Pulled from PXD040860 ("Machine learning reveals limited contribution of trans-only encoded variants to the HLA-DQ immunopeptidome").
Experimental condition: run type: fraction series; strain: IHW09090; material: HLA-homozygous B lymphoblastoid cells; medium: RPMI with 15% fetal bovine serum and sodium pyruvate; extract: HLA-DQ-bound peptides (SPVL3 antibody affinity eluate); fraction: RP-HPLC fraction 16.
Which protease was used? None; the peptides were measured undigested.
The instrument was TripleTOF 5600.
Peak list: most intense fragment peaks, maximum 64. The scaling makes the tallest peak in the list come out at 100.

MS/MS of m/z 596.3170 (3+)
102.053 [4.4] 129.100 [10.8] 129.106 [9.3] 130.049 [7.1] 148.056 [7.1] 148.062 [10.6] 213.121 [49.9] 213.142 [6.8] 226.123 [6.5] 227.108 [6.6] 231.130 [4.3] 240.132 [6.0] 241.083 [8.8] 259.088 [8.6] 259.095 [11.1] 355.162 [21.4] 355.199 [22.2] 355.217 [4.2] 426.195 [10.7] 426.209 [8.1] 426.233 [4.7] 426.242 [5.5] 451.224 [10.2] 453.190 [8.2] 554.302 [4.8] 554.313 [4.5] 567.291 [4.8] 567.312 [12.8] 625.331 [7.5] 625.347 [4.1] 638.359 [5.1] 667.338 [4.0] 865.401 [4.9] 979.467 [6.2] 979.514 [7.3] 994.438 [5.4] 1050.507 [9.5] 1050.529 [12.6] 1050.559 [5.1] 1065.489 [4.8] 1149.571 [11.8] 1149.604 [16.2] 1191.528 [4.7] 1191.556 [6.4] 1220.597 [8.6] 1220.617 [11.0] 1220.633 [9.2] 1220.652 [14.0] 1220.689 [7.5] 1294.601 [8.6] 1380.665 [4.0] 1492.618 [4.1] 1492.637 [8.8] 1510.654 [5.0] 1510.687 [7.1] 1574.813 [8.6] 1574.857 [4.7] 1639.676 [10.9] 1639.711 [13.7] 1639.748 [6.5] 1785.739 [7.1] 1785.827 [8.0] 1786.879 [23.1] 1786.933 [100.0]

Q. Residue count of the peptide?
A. Its length is 17 residues.

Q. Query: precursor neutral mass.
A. Taking the proton mass 1.00728 off the m/z and then multiplying by 3 gives 1785.929 Da.

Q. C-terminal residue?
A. Proline [P].

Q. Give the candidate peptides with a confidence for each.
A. PQEAKPQEAAVAPEKPP
Match probability: 99%

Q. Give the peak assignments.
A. parent 1786.93, y2 213.12, int PEK 355.20, b3 355.16, b11 1149.60, y5 567.31, b10 1050.53, b4 426.20, b12 1220.63, b15 1574.81, b2 226.12, b9 979.47, y6 638.36, b5 554.30, int EAKP 426.23

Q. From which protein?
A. Myristoylated alanine-rich C-kinase substrate (MARCKS, P29966), residues 234 to 250.

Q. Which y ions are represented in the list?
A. y2, y5 and y6.